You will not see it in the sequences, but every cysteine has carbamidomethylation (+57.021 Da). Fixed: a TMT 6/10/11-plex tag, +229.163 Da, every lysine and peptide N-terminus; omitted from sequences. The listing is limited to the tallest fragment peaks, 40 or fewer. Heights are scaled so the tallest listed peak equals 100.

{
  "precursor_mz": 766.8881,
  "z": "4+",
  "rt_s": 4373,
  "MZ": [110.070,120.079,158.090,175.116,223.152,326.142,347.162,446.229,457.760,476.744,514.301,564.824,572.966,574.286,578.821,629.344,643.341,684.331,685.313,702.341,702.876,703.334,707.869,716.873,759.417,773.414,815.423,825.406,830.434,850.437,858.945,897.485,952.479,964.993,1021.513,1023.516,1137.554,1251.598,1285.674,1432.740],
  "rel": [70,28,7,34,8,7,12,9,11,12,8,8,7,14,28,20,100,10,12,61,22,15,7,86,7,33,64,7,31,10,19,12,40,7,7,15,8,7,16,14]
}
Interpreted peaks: 175.116 is y1, 347.162 is y3, 446.229 is y4, 574.286 is y5, 702.341 is y6, 815.423 is y7, 952.479 is y8, 476.744 is y8++, 1023.516 is y9, 1137.554 is y10, 1251.598 is y11, 703.334 is y13++, 457.760 is b6++, 514.301 is b7++, 578.821 is b8++, 1285.674 is b9, 643.341 is b9++, 1432.740 is b10, 716.873 is b10++, 773.414 is b11++, 830.434 is b12++, 858.945 is b13++, 1021.513 is b16++, 158.090 is y1-NH3, 684.331 is y6-H2O, 685.313 is y6-NH3, 897.485 is b6-NH3, 707.869 is b10-H2O++, 850.437 is b13-NH3++, 326.142 is int PNN, 110.070 is imm. H, 120.079 is imm. F
Leading candidate: TNRLAELEEFINGPNNAHIQQVGDR, probability 99%
Calculated mass: 3063.5689 Da
Precursor error: -14.9 ppm
Intensity explained: 90%
Backbone bonds with an ion: 18 of 24
Order not fixed by the main ion series: T1-E6, G23-D24

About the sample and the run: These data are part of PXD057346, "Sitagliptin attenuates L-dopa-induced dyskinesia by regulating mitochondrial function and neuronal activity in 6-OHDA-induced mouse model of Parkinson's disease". Taxon: Mus musculus. Peptides were produced with trypsin as the protease. The fragmentation method was HCD, and the measurements were made on Orbitrap Exploris 240.